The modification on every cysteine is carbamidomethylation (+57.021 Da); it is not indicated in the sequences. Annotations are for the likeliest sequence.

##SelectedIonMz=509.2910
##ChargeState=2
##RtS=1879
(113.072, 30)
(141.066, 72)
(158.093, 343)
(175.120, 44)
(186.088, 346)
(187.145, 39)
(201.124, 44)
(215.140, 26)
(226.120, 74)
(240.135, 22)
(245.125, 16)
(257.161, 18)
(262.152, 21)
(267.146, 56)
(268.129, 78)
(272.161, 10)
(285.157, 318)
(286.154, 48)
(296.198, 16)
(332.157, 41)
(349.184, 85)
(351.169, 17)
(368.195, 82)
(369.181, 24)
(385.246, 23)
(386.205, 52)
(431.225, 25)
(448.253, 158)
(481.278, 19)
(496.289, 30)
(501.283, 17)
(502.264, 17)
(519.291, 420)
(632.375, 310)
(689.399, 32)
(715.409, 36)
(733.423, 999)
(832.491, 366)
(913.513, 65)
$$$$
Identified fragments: 175.120 -> y1 +R, 262.152 -> y2 +S, 349.184 -> y3 +S, 448.253 -> y4 +V, 519.291 -> y5 +A, 632.375 -> y6 +I, 733.423 -> y7 +T, 832.491 -> y8 +V, 186.088 -> b2 +NA, 285.157 -> b3 +V, 386.205 -> b4 +T, 245.125 -> y2-NH3, 332.157 -> y3-NH3, 431.225 -> y4-NH3, 501.283 -> y5-H2O, 502.264 -> y5-NH3, 715.409 -> y7-H2O, 267.146 -> b3-H2O, 268.129 -> b3-NH3, 368.195 -> b4-H2O, 369.181 -> b4-NH3, 481.278 -> b5-H2O, 158.093 -> a2, 257.161 -> a3, 187.145 -> internal TI-CO, 201.124 -> internal VT, 215.140 -> internal TI, 272.161 -> internal AVT, 385.246 -> internal AVTI
Matches:
* NAVTIAVSSR: 99%
Molecular formula: C42H76N14O15 | Precursor error: +5.9 ppm | Intensity explained: 91% | Bond coverage: 8 of 9 | Protein: Cytosolic 5'-nucleotidase 1A (NT5C1A, Q9BXI3) | Species: Homo sapiens | Neutral mass: 1016.567 Da | Order taken from the database: N1-A2

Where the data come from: This sample is of Homo sapiens origin. Fragmentation used: HCD.